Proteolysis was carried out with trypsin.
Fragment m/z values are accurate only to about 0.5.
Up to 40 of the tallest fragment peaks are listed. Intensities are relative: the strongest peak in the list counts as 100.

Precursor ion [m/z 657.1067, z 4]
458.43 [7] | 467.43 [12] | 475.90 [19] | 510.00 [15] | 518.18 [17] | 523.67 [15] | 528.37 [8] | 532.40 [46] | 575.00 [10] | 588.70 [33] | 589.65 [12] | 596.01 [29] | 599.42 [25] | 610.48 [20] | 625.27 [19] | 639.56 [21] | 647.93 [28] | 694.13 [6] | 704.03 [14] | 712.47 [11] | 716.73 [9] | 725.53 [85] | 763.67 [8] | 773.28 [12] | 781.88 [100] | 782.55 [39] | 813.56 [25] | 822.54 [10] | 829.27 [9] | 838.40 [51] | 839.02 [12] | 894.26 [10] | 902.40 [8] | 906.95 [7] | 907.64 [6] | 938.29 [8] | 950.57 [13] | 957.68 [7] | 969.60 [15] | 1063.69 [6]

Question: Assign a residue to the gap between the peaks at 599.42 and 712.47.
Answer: With a residue mass of 113.08, leucine or isoleucine (L/I) matches the gap of 113.05.

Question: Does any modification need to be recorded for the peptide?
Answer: Yes, namely a heavy SILAC label on K3, a heavy SILAC label on K14 and a heavy SILAC label on K24.

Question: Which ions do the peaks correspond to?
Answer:
458.43	b4-NH3
475.90	b8++
528.37	y5
532.40	b9++
599.42	y6
610.48	y12++
704.03	b12++
712.47	y7
725.53	y14++
763.67	y21+++
781.88	y15++
813.56	y8
822.54	b7
829.27	b14++
838.40	y16++
902.40	y17++
906.95	b16++
938.29	y18++
950.57	b8
957.68	b17++
969.60	y10
1063.69	b9

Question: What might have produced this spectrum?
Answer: SNK[Label:13C(6)15N(2)]HIYAQIIDDNK[Label:13C(6)15N(2)]GVTLAQASSK[Label:13C(6)15N(2)] [confident]